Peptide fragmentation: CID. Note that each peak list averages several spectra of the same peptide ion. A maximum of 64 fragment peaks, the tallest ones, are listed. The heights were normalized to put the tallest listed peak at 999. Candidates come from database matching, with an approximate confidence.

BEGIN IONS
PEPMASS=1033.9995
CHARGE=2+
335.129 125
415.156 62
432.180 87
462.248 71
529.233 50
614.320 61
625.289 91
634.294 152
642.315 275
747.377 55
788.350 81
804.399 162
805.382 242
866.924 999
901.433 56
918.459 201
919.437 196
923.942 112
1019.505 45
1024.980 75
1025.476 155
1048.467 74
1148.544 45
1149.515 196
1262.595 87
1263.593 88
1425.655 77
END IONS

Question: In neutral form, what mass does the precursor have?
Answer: 2065.984 Da, found by subtracting 1.00728 from the m/z and multiplying the difference by 2.

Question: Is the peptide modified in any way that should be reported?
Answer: Yes, deamidation on N11.

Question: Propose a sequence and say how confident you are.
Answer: YGNPPIYITEN(+0.98)GIGDIDSK (0.99)

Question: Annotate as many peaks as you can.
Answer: 335.129 b3, 415.156 b4-NH3, 432.180 b4, 462.248 y4, 529.233 b5, 614.320 a6, 625.289 b6-NH3, 634.294 y6, 642.315 b6, 747.377 y7, 788.350 b7-NH3, 804.399 y8, 805.382 b7, 866.924 y16++, 901.433 b8-NH3, 918.459 b8, 923.942 y17++, 1019.505 b9, 1024.980 precursor-H2O++, 1025.476 precursor-NH3++, 1048.467 y10, 1148.544 b10, 1149.515 y11, 1262.595 y12, 1263.593 y12 isotope, 1425.655 y13

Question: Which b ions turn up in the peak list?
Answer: b3, b4, b5, b6, b7, b8, b9 and b10.